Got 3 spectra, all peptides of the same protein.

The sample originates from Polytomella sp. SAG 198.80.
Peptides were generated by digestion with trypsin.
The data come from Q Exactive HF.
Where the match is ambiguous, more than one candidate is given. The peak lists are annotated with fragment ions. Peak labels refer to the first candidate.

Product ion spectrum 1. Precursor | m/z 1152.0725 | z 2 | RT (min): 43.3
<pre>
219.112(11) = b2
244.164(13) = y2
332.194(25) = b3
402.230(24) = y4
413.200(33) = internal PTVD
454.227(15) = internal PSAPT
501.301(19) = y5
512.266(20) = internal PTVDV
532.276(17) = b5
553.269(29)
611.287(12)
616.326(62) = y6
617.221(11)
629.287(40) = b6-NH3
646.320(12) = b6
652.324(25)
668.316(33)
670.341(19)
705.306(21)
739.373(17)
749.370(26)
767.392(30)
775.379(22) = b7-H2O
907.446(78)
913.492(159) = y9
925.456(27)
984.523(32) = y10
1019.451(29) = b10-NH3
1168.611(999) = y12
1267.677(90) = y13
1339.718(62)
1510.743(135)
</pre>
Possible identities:
1. AFLAENFGDAVPSAPTVDVSAPK, 99%

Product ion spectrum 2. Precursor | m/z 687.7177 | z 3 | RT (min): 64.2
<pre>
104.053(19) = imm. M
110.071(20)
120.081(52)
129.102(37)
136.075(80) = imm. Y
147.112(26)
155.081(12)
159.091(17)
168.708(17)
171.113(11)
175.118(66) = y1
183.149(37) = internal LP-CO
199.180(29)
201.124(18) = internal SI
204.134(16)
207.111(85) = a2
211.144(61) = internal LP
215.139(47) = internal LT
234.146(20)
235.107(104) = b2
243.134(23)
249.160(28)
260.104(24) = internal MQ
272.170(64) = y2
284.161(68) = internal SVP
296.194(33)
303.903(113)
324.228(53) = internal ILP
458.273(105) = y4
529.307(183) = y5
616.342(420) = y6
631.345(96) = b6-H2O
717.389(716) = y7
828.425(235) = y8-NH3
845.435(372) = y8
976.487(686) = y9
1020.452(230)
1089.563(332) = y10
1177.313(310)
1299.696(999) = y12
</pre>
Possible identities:
1. AYLTSILPLLMQTSASVPR, 99%

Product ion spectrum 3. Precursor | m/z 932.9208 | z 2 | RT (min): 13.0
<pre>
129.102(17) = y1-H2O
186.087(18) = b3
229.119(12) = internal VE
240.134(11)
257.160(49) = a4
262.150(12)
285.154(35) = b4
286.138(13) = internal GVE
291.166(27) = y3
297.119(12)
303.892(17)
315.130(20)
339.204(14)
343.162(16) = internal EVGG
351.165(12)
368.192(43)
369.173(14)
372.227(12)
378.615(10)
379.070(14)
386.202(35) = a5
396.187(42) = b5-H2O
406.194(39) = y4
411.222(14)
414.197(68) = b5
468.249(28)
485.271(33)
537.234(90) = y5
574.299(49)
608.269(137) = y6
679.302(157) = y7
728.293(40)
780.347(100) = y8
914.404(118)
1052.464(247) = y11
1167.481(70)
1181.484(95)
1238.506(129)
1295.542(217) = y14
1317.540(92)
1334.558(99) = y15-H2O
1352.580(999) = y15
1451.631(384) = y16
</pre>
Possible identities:
1. GAGVEVGGGEGNTTAAMDGSK, 99%

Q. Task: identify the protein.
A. Uncharacterized protein (PPAR00522_LOCUS9930, A0A7S0V052, Polytomella parva).

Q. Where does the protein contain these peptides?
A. AFLAENFGDAVPSAPTVDVSAPK (52-74), GAGVEVGGGEGNTTAAMDGSK (314-334), AYLTSILPLLMQTSASVPR (355-373).

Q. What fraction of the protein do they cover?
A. The coverage comes to 63 of 1057 residues, or 6%.